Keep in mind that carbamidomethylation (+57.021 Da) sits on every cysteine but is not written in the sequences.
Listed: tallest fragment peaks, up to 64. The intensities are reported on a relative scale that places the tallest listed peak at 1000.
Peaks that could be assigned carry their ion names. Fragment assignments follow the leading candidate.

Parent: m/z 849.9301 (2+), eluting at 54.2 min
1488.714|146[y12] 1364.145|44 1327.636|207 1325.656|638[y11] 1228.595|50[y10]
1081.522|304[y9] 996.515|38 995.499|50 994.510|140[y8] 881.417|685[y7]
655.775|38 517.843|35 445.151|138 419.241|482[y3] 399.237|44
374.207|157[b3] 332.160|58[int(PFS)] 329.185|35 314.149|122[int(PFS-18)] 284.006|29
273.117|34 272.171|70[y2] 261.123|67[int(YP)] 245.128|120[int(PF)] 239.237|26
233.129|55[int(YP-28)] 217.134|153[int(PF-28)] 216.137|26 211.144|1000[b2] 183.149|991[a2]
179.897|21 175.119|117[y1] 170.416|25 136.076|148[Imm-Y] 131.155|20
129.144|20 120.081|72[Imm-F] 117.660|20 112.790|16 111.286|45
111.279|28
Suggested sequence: PLYPFSLPYSDFPR
How sure: 99%
Lower-ranked matches: none close
Molecular formula: C84H115N17O21; Calculated monoisotopic mass: 1697.8453 Da; Precursor mass error: +0.2 ppm; Share of listed intensity explained: 86%; From protein: Large ribosomal subunit protein uL4m (MRPL4, Q9BYD3); Location: 282-295; Protein's organism: Homo sapiens; Order taken from the database: P1-L2, P8-D11

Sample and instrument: Material from Homo sapiens was analysed. The digest was prepared with trypsin. Fragmented by HCD.